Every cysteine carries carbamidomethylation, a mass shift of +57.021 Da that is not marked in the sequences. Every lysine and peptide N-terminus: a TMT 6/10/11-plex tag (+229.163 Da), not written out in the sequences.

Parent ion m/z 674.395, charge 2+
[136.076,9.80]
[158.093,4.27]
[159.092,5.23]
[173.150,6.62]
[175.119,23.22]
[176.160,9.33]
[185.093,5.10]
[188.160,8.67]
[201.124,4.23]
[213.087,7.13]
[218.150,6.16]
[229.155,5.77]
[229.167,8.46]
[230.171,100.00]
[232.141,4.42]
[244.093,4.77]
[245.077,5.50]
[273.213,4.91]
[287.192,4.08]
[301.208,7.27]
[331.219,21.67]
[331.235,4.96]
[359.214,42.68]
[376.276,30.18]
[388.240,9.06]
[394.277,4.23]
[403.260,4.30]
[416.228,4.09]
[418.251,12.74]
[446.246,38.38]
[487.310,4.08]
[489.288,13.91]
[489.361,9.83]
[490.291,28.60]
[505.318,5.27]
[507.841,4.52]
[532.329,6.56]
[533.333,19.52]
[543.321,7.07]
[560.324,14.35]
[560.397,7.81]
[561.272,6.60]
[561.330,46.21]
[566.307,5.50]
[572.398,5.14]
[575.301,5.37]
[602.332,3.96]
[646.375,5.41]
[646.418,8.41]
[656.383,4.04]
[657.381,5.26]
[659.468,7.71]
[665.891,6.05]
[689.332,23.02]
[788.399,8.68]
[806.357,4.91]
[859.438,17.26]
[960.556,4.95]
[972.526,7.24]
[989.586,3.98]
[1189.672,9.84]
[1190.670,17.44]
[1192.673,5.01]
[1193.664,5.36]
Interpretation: ESQDVAIK (very high)
Mods: only the fixed ones | Formula: C53[13C]8H104N12[15N]2O19 | Calculated mass: 1346.7811 Da | Explained intensity: 45% | Cleavages seen: 6 of 7 | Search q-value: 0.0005 | Protein match: Urea amidolyase (DUR1,2, P32528) | Protein positions: 1392-1399 | Species: Saccharomyces cerevisiae
Peak labels: intact tag = 230.171, b1 = 359.214, b2 = 446.246, y1 = 376.276, b4 = 689.332, a1 = 331.219, b6 = 859.438, a2 = 418.251, y2 = 489.361, b5 = 788.399, y3 = 560.397, y4 = 659.468, b7 = 972.526, prec-NH3(2+) = 665.891, y7 = 989.586

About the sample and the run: Organism(s): Saccharomyces cerevisiae. For digestion, trypsin was used. Measurements were performed with Q Exactive as the instrument.